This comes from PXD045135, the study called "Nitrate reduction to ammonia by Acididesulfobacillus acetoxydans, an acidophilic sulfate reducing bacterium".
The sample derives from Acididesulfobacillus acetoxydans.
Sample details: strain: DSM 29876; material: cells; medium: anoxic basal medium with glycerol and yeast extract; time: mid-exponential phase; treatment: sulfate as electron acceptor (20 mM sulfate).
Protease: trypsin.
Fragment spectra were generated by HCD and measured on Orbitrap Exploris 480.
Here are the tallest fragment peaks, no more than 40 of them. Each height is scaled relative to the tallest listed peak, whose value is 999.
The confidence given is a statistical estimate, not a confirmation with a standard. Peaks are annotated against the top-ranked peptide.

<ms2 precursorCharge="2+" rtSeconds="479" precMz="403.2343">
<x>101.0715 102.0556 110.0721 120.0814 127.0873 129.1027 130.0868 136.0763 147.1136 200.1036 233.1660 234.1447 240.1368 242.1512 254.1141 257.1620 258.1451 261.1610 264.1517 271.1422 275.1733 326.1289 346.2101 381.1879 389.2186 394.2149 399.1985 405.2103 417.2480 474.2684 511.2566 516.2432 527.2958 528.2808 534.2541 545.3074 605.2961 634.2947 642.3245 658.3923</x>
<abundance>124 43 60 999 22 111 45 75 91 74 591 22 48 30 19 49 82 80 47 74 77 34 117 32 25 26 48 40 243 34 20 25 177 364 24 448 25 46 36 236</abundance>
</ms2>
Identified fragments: Q immonium (101.0715), F immonium (120.0814), y1-H2O (129.1027), y1-NH3 (130.0868), y1 (147.1136), internal QA (200.1036), a2 (233.1660), internal LQ (242.1512), y2-H2O (257.1620), y2-NH3 (258.1451), b2 (261.1610), internal QAA (271.1422), y2 (275.1733), y3 (346.2101), b3 (389.2186), internal QAAQ (399.1985), y4 (417.2480), y5-NH3 (528.2808), y5 (545.3074), b6-NH3 (642.3245), y6 (658.3923)
Potential peptides: {"FLQAAQK": "very high, 99%"}
Mass error: +5.8 ppm; Share of listed intensity explained: 83%; Cleavages seen: 6 of 6; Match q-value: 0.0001; Organism: Acididesulfobacillus acetoxydans; Stretches of unproven order: none
Likely also present: GMHFQAEGNSK, charge 3, m/z 402.52; its peaks: y2 (234.1447), b3 (326.1289), y4 (405.2103), y5 (534.2541), y6 (605.2961)